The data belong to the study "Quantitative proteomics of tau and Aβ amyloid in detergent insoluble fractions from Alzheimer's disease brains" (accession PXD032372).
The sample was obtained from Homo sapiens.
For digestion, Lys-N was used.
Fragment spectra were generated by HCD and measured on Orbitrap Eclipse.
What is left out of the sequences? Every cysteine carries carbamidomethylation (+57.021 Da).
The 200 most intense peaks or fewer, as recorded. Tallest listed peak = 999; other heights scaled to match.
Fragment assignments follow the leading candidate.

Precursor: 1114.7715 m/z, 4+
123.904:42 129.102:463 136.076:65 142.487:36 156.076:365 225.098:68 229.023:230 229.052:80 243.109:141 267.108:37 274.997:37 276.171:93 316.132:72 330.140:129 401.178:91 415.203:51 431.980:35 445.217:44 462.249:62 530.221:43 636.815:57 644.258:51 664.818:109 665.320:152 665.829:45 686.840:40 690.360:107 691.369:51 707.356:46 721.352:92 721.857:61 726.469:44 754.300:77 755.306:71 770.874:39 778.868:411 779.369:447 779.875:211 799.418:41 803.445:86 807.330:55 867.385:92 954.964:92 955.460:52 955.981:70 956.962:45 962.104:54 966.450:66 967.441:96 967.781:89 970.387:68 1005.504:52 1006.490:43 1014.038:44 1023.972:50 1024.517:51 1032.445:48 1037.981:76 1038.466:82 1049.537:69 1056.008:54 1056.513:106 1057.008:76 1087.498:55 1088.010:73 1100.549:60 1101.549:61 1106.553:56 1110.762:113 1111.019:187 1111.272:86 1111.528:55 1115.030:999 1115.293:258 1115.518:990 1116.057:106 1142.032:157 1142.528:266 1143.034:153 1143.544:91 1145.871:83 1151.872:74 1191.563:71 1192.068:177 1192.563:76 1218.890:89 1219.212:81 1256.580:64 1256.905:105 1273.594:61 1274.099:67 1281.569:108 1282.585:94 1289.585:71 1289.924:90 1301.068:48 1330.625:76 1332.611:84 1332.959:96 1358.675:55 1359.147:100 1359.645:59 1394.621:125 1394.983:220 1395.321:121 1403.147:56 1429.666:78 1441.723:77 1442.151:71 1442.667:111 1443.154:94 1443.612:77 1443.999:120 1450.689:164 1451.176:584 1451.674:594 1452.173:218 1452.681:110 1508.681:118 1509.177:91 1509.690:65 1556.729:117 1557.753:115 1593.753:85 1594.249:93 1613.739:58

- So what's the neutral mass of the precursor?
  A neutral mass of 4455.057 Da follows from (m/z − 1.00728) × 4.

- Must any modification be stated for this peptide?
  No modification to report.

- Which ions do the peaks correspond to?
  imm Y 136.076
y1 156.076
y2-H2O 225.098
y2 243.109
b2 276.171
y3 330.140
y4 401.178
b3-NH3 445.217
b3 462.249
y5 530.221
y6 644.258
b11++ 664.818
b11++ iso1 665.320
b5 690.360
b5 iso1 691.369
b12++ 721.352
b12++ iso1 721.857
b13++ 778.868
b13++ iso1 779.369
b13++ iso2 779.875
b6 803.445
y7 807.330
y16++ 954.964
y16++ iso1 955.460
y26+++ 967.441
y26+++ iso1 967.781
y8 970.387
b8 1005.504
b18++ 1037.981
y18++ 1056.008
y18++ iso1 1056.513
y18++ iso2 1057.008
b19++ 1087.498
y20++ 1142.032
y20++ iso1 1142.528
y20++ iso2 1143.034
y20++ iso3 1143.544
y21++ 1191.563
y21++ iso1 1192.068
y21++ iso2 1192.563
b12 1441.723
y26-NH3++ 1442.151
y26++ 1450.689
b13 1556.729

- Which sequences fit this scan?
  KFWEVISDEHGIDPSGNYVGDSDLQLERISVYYNEASSH
Match probability: 99%

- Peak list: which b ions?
  b2, b3, b5, b6, b8, b11, b12, b13, b18 and b19.

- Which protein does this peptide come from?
  Tubulin beta-3 chain (TUBB3, Q13509), residues 19 to 57.

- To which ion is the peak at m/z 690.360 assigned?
  m/z 690.360 represents b5, namely the first 5 residues (KFWEV), charge 1+.

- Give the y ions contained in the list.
  y1, y2, y3, y4, y5, y6, y7, y8, y16, y18, y20, y21 and y26.